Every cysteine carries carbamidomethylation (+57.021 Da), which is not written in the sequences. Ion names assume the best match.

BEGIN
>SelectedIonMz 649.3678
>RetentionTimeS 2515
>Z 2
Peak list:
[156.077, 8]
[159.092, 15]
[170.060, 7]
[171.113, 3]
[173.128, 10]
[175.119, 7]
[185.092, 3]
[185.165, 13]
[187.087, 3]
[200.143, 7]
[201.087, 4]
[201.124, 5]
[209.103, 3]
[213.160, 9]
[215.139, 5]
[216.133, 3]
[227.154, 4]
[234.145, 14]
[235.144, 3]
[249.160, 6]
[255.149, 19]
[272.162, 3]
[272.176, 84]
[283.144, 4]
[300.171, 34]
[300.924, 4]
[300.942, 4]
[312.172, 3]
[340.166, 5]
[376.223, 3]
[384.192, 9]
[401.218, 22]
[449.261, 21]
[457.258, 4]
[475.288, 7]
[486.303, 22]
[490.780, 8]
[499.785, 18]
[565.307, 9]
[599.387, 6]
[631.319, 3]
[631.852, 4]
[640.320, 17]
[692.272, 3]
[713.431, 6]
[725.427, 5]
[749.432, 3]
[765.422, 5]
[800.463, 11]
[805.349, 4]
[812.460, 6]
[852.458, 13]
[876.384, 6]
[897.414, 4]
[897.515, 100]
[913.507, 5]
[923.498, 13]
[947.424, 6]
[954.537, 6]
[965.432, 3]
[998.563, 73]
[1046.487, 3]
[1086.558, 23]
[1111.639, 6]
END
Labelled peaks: {"159.092": "imm W", "175.119": "y1+", "185.092": "internal PS", "215.139": "internal IT", "272.176": "a2+", "300.171": "b2+", "401.218": "b3+", "449.261": "y7++", "486.303": "y3+", "490.780": "y8-H2O++", "499.785": "y8++", "599.387": "y4+", "713.431": "y5+", "800.463": "y6+", "897.515": "y7+", "998.563": "y8+", "1111.639": "y9+"}
Possible peptides:
  WITPSNLPK[+86.0368]R	85%
Modified residues: hydroxyisobutyrylation on K9; Calculated monoisotopic mass: 1296.7190 Da; Precursor mass error: +1.6 ppm; Share of listed intensity explained: 59%; Measured neutral mass: 1296.721 Da; Residues the ladder does not order: P8-K9

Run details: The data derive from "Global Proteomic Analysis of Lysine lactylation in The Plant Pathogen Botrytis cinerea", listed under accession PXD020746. Experimental condition: organism: Botrytis cinerea; strain: B05.10; material: mycelium; genotype: wild type; medium: YEPD; extract: anti-lactyllysine enriched tryptic peptides. Peptides were produced with trypsin as the protease. Spectra from Q Exactive HF, fragmentation method HCD.